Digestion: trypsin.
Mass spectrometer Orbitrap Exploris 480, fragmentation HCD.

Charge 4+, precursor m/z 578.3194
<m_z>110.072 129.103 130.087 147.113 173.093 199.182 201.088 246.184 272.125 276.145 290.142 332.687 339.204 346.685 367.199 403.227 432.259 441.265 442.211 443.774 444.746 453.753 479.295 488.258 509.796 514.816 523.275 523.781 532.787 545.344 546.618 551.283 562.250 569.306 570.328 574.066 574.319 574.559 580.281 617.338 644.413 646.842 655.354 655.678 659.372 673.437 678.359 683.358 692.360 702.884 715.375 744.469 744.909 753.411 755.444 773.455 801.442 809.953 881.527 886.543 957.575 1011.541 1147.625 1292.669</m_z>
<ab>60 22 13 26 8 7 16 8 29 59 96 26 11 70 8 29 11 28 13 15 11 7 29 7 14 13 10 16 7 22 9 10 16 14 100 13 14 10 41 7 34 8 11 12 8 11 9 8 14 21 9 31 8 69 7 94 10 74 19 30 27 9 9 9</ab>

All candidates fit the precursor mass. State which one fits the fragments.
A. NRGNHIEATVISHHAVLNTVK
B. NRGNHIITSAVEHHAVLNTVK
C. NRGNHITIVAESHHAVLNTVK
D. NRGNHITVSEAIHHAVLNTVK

NRGNHIITSAVEHHAVLNTVK (B).

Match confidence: 0.99
Matched peaks: 147.113 is y1 | 246.184 is y2 | 673.437 is y6 | 744.469 is y7 | 881.527 is y8 | 441.265 is y8^2 | 509.796 is y9^2 | 1147.625 is y10 | 574.319 is y10^2 | 659.372 is y12^2 | 702.884 is y13^2 | 753.411 is y14^2 | 809.953 is y15^2 | 442.211 is b4 | 290.142 is b5^2 | 692.360 is b6 | 346.685 is b6^2 | 403.227 is b7^2 | 453.753 is b8^2 | 532.787 is b10^2 | 1292.669 is b12 | 646.842 is b12^2 | 715.375 is b13^2 | 546.618 is b15^3 | 617.338 is b17^3 | 655.354 is b18^3 | 129.103 is y1-18 | 130.087 is y1-17 | 432.259 is y8-18^2 | 744.909 is y14-17^2 | 801.442 is y15-17^2 | 1011.541 is y19-18^2 | 562.250 is b5-17 | 444.746 is b8-18^2 | 488.258 is b9-18^2 | 523.781 is b10-18^2 | 574.066 is prec-17^4 | 110.072 is H immonium